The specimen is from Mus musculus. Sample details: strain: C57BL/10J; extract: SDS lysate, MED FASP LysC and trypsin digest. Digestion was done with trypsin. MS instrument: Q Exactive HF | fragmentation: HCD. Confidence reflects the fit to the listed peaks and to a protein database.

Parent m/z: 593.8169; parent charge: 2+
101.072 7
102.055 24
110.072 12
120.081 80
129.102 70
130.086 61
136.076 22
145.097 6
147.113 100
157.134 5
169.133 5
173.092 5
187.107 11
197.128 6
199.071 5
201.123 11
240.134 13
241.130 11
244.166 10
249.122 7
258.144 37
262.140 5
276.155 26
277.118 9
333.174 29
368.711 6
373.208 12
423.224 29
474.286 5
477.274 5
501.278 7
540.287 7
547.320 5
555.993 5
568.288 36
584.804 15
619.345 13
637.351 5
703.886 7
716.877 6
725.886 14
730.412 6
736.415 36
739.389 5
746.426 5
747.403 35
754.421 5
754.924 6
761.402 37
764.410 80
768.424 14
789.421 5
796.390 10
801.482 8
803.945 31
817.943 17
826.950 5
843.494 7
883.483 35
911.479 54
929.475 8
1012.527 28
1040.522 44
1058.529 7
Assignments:
102.055 imm. E
120.081 imm. F
129.102 y1-18
130.086 y1-17
136.076 imm. Y
147.113 y1
169.133 int(PV-28)
197.128 int(PV)
241.130 b2-17
249.122 int(FE-28)
258.144 y2-18
276.155 y2
277.118 int(FE)
333.174 b5^2+
423.224 y3
568.288 b4
619.345 y5
736.415 a6
764.410 b6
883.483 a7
911.479 b7
929.475 y7
1012.527 a8
1040.522 b8
Peptide call: TRYFPVFEK, 0.99
Theoretical neutral mass: 1185.6182 Da
Precursor mass error: +0.8 ppm
Bond coverage: 6 of 8
Source protein: Glutathione S-transferase A4 (Gsta4, P24472)
Residues: 130-138
Protein's organism: Mus musculus